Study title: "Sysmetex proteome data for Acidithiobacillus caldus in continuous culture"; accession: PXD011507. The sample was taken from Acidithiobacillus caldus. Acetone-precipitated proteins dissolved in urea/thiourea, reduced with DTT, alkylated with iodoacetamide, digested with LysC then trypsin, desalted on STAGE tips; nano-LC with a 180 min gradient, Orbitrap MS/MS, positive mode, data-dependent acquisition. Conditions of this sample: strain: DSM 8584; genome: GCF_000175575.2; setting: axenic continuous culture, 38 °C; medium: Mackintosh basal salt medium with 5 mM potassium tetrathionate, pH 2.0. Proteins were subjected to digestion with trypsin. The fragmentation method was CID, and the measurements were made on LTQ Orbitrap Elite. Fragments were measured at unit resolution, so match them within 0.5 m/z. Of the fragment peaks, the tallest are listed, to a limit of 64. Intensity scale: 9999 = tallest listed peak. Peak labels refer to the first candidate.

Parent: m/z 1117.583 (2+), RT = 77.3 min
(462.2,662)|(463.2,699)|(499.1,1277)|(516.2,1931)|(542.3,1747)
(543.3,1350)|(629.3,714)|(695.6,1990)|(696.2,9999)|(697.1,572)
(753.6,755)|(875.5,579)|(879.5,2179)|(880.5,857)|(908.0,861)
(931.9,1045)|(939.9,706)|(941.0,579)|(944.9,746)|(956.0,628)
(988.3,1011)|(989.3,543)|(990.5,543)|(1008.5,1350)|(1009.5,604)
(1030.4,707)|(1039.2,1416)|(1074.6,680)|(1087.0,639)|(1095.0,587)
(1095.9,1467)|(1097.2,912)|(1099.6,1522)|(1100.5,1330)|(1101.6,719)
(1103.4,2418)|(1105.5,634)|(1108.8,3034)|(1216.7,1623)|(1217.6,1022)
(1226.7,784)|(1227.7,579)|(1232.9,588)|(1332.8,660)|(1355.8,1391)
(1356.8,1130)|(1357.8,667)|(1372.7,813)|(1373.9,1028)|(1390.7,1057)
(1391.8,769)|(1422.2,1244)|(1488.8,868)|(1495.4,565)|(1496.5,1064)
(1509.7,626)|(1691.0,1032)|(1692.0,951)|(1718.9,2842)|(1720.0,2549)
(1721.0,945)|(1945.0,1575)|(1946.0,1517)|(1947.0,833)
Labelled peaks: 516.2 = y4; 629.3 = y5; 879.5 = y7; 1008.5 = y8; 1390.7 = y11; 696.2 = y11(2+); 753.6 = y12(2+); 988.3 = y16(2+); 1226.7 = b11; 1355.8 = b12; 1718.9 = b15; 1945.0 = b17; 499.1 = y4-NH3; 1372.7 = y11-H2O; 1488.8 = y12-NH3; 1691.0 = a15; 1108.8 = prec-H2O(2+); 880.5 = y7 13C; 1009.5 = y8 13C; 1227.7 = b11 13C; 1356.8 = b12 13C; 1391.8 = y11 13C; 1720.0 = b15 13C; 1946.0 = b17 13C
Top hit: ASTLGWIDLLRESYIPEDR
Estimated probability: 99%
PTMs: none
Elemental formula: C100H156N26O32
Bond coverage: 8 of 18
Species: Acidithiobacillus caldus
Neutral mass: 2233.151 Da
Order not shown by the fragments: A1-T3, L4-I7, L9-R11, S13-Y14, P16-E17, D18-R19